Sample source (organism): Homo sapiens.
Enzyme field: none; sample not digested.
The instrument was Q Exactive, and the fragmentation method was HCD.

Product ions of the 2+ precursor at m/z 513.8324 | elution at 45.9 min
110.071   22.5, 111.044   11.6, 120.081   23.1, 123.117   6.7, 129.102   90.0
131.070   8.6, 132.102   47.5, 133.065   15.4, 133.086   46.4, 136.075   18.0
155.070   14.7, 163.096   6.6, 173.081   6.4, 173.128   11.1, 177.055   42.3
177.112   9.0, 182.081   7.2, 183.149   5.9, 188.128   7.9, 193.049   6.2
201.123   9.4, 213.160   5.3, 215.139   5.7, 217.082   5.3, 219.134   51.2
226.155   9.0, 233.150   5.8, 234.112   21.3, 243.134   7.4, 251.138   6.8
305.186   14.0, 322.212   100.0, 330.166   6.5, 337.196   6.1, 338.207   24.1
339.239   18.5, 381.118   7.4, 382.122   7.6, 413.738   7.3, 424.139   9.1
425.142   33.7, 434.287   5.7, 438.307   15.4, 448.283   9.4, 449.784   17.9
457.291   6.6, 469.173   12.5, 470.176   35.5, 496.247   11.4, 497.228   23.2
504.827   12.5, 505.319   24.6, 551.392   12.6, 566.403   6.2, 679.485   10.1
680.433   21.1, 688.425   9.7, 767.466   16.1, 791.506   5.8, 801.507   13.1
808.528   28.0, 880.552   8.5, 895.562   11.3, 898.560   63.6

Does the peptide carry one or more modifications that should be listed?
Negative.

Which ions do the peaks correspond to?
y1 +L (132.10); y2 +S (219.13); y6 (688.43); y7 +L (801.51); y8 +P (898.56); y8 2+ (449.78); b2 +KP (226.16); b3 +L (339.24); b5 +KV (566.40); b6 +L (679.49); b7 +E (808.53); b8 +S (895.56); b8 2+ (448.28); y2-H2O (201.12); y3-H2O (330.17); y8-H2O (880.55); b3-NH3 (322.21); b7-NH3 (791.51); prec-H2O 2+ (504.83); prec-NH3 2+ (505.32); VL internal (213.16); LE-CO internal (215.14); ES internal (217.08); LE internal (243.13); PLKV internal (438.31); PLKVL internal (551.39); PLKVLE internal (680.43)

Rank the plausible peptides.
KPLKVLESL, secure, 99%

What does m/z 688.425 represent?
At m/z 688.425 the ion is y6, which denotes the last 6 residues (KVLESL), charge 1+.

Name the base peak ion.
The peak at m/z 322.212 is the ion b3-NH3, which here means the first 3 residues (KPL), charge 1+ after loss of ammonia.

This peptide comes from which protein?
Caspase-4 (CASP4, P49662), residues 9 to 17.

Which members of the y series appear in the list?
y1, y2, y6, y7 and y8.